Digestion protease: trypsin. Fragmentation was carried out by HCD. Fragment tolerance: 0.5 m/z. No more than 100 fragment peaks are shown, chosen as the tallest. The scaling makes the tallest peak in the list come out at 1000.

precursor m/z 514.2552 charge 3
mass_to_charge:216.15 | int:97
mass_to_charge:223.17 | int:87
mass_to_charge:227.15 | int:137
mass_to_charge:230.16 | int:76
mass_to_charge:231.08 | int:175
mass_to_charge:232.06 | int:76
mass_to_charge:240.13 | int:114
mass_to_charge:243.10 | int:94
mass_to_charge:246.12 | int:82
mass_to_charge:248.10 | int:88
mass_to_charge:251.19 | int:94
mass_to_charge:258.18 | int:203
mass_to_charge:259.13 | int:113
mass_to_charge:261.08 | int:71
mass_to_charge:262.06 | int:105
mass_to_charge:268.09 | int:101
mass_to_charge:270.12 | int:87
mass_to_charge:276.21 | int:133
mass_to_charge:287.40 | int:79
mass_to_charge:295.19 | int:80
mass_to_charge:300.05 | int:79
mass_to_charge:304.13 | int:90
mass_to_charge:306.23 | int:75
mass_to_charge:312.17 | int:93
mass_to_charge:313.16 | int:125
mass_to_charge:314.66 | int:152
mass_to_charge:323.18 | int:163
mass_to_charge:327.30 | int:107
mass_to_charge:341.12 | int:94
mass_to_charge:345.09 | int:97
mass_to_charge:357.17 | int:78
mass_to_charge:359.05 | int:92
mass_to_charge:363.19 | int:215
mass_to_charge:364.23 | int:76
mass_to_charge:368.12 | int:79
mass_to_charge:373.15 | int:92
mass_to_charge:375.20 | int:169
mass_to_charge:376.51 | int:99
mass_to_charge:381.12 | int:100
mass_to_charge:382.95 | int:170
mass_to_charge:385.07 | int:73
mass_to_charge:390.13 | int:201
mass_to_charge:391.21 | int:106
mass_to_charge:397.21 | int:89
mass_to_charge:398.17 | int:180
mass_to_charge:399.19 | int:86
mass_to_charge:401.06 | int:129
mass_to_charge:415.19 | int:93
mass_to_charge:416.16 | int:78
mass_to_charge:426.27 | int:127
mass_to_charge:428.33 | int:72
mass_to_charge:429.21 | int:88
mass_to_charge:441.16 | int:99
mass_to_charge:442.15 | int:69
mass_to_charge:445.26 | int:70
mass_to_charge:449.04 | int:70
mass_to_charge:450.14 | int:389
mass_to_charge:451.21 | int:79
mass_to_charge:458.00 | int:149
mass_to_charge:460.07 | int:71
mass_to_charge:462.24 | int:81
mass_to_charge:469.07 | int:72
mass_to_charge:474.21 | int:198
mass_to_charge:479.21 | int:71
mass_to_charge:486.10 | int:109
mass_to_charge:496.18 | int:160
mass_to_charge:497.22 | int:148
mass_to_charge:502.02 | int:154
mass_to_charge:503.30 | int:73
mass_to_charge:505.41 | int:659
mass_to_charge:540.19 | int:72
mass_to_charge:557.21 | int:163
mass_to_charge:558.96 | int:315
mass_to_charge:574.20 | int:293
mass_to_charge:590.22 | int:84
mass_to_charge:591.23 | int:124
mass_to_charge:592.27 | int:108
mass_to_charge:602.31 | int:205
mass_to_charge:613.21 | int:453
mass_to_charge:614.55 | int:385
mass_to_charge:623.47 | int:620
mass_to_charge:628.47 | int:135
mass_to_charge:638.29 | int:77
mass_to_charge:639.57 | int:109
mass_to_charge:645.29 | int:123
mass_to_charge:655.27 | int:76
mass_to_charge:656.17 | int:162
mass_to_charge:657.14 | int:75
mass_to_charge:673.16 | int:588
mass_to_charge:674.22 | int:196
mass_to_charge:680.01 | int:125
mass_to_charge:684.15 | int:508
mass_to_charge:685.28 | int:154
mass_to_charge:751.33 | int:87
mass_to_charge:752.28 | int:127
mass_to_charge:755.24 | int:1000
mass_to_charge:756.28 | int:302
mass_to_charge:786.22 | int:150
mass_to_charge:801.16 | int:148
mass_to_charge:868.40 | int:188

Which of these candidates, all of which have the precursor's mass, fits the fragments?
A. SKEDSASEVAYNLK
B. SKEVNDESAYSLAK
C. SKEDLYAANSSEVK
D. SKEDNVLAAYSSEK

Answer D: SKEDNVLAAYSSEK. The counts of b and y ions that match are 5 for A, 5 for B, 12 for C and 17 for D.

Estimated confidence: 99%
Peaks accounted for: y3 at 363.19; y4 at 450.14; y5 at 613.21; y6 at 684.15; y7 at 755.24; y8 at 868.40; b2 at 216.15; b3 at 345.09; b4 at 460.07; b5 at 574.20; b6 at 673.16; b8²⁺ at 429.21; b6-H2O at 655.27; y3 13C at 364.23; y4 13C at 451.21; b6 13C at 674.22; y6 13C at 685.28; y7 13C at 756.28